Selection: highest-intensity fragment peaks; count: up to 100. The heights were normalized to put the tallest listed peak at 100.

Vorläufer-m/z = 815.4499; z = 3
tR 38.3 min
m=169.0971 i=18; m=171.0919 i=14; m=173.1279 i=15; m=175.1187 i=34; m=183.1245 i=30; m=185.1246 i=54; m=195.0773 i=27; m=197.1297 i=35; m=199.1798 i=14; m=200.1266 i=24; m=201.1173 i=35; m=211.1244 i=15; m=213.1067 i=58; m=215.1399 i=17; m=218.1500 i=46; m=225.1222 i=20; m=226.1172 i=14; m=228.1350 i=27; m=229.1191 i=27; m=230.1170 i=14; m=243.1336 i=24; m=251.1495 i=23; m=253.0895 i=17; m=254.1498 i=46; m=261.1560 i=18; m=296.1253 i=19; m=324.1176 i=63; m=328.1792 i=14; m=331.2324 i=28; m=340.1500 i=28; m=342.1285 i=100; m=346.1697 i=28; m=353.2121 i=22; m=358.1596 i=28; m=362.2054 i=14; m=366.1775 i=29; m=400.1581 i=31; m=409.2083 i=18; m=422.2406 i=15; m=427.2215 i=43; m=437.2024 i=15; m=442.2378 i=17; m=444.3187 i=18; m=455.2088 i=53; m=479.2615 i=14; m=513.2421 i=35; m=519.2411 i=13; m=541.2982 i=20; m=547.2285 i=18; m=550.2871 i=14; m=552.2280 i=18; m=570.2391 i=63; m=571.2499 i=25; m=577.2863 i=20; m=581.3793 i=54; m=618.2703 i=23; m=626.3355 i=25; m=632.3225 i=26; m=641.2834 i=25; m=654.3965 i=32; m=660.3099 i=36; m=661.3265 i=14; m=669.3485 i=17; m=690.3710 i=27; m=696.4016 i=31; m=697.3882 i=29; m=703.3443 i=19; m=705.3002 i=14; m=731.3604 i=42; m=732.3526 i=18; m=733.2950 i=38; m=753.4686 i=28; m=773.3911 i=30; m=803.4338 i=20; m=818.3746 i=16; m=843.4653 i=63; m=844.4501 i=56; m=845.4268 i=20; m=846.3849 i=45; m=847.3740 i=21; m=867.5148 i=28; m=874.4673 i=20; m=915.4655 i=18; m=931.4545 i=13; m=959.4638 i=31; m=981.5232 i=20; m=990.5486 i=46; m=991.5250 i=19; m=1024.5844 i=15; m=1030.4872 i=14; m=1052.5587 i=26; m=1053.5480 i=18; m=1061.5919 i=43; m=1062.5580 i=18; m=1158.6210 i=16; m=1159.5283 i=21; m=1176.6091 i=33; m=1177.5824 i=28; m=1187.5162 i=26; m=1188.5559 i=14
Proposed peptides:
- GRLDVLVNNAYAGVQAILNTTNK, probability 65%
Peak annotations:
- 213.11: b4-NH3 2+
- 261.16: y2
- 362.21: y3
- 442.24: b4
- 577.29: y5
- 654.40: b6
- 690.37: y6
- 753.47: b7
- 867.51: b8
- 991.53: b19 2+

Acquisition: The sample was prepared from Mus musculus. Recorded for this sample: strain: C57BL/6J; material: retina; extract: global proteome (no glycan enrichment). The sample was digested using trypsin. Instrument: LTQ Orbitrap Velos.